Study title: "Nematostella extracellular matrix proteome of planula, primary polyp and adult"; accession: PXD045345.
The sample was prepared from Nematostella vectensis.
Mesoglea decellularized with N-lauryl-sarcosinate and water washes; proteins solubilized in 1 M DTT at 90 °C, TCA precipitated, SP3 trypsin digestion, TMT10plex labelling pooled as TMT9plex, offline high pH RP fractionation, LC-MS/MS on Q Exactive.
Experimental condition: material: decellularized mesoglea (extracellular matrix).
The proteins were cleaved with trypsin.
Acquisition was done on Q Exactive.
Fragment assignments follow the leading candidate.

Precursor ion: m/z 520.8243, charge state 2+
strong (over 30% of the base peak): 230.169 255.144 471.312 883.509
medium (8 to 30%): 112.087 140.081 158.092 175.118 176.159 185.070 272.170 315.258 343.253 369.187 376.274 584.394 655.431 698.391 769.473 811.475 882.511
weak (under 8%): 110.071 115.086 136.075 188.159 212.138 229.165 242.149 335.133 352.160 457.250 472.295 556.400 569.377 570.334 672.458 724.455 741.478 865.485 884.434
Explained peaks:
- 175.118: y_1 +R
- 272.170: y_2 +P
- 457.250: y_4 +AN
- 570.334: y_5 +I
- 698.391: y_6 +Q
- 343.253: b_1 +[+229.1629]-I
- 471.312: b_2 +Q
- 584.394: b_3 +I
- 655.431: b_4 +A
- 769.473: b_5 +N
- 158.092: y_1-NH3
- 255.144: y_2-NH3
- 369.187: y_3-NH3
- 315.258: a_1
- 556.400: a_3
- 741.478: a_5
- 242.149: int. QI
- 112.087: immonium R-NH3
- 230.169: tag ion
Assignment: [+229.1629]-IQIANPR
Confidence: very strong
PTMs: a TMT 6/10/11-plex tag on the N-terminus | Monoisotopic mass: 1039.6341 Da | Share of listed intensity explained: 61% | From protein: Phosphotriesterase-related protein (v1g177083, A7RFA1) | Residues: 338-344 | Precursor neutral mass: 1039.634 Da | Order not fixed by the main ion series: none